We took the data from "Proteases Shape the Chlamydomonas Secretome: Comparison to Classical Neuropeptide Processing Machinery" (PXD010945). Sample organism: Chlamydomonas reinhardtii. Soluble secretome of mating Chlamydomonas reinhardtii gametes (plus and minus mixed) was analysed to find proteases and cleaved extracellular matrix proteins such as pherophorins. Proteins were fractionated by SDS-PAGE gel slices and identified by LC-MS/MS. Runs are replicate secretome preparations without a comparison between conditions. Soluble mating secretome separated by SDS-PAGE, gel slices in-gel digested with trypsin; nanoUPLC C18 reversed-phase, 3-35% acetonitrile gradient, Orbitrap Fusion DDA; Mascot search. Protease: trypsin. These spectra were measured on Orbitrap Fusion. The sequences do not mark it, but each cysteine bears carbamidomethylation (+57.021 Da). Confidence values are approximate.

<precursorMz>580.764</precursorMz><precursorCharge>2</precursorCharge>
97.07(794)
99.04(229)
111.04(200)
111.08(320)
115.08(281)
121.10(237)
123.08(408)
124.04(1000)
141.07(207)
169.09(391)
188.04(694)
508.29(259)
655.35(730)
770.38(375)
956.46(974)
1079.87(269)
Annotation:
508.29 y4
655.35 y5
770.38 y6
956.46 y7
141.07 b2-CH4SO
Top hit: GM(ox)WDFFVSR (firm, 99%)
PTMs: oxidation on M2 | Elemental formula: C54H73N13O14S | Calculated monoisotopic mass: 1159.5121 Da | Share of listed intensity explained: 35% | Bonds covered: 4 of 8 | From protein: Crossover junction endonuclease MUS81-like HHH domain-containing protein (CHLRE_09g388726v5, A0A2K3DDZ0) | Position in protein: 183-191 | Organism: Chlamydomonas reinhardtii | Order not shown by the fragments: G1-M2, F6-R9